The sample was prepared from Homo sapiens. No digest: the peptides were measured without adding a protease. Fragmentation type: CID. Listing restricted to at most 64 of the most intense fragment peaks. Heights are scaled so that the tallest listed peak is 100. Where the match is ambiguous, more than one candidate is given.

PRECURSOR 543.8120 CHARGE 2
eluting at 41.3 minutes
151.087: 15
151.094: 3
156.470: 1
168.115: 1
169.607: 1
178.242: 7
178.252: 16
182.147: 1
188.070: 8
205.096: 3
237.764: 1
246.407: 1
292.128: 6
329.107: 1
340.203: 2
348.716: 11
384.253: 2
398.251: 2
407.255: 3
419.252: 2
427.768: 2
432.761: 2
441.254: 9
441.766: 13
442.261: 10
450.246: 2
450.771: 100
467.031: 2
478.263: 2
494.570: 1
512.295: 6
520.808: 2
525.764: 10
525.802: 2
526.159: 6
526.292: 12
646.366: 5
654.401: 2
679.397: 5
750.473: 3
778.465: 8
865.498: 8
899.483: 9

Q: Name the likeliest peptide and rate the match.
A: GINRVRVSW (prob. 99%)

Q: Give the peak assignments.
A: 205.096 -> y1+, 292.128 -> y2+, 340.203 -> b6-NH3++, 348.716 -> b6++, 398.251 -> b7++, 432.761 -> b8-H2O++, 441.254 -> b4+, 441.766 -> b8++, 450.246 -> y7-NH3++, 646.366 -> y5+, 679.397 -> b6-NH3+, 778.465 -> b7-NH3+, 865.498 -> b8-NH3+, 899.483 -> y7-NH3+

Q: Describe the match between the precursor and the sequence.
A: Against the calculated m/z of 543.8120, the error is 0.0 ppm.

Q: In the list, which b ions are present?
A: b4, b6, b7 and b8.